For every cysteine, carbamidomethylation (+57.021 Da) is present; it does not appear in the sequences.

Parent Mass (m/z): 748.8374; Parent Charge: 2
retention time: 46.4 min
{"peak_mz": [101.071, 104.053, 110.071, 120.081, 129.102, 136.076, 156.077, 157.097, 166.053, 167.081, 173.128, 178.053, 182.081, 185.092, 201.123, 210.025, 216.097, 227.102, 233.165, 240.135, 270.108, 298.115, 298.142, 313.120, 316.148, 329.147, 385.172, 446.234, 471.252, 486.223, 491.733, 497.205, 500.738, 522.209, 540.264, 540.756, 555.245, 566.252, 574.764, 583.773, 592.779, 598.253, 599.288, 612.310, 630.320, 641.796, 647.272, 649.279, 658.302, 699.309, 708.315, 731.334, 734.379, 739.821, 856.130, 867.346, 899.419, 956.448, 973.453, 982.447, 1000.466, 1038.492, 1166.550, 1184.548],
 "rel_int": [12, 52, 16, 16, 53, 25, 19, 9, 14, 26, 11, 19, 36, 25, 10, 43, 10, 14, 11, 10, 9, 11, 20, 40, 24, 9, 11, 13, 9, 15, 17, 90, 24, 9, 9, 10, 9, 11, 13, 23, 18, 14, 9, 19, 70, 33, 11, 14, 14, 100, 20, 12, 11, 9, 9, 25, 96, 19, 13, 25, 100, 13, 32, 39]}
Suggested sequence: STRTPSPGDTPSMY 0.90
Modifications: none
Chemical formula: C62H97N17O24S
Monoisotopic mass: 1495.6613 Da
Mass error: -0.7 ppm
Intensity explained: 55%
Protein: Double-stranded RNA-specific editase B2 (ADARB2, Q9NS39)
Order taken from the database: S1-T4, P5-S6, P7-D9, P11-S12
Fragment assignments:
* 104.05 = immonium M
* 136.08 = immonium Y
* 157.10 = internal PS-CO
* 167.08 = internal PS-H2O
* 182.08 = y1
* 185.09 = internal PS
* 270.11 = internal PGD
* 313.12 = y2
* 446.23 = b4
* 491.73 = b10-H2O(2+)
* 497.21 = y4
* 500.74 = b10(2+)
* 583.77 = b12-H2O(2+)
* 592.78 = b12(2+)
* 598.25 = y5
* 612.31 = b6-H2O
* 630.32 = b6
* 658.30 = b13(2+)
* 867.35 = y8
* 899.42 = b9
* 982.45 = b10-H2O
* 1000.47 = b10
* 1166.55 = b12-H2O
* 1184.55 = b12

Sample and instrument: Origin (species): Homo sapiens. Experimental condition: material: prefrontal cortex, sarkosyl-insoluble filament extract; clinical group: FTLD-TDP type C; extract: sarkosyl-insoluble, chymotrypsin digest; fraction: 1. The proteins had been digested by chymotrypsin. Fragmentation: HCD; instrument: Q Exactive Plus.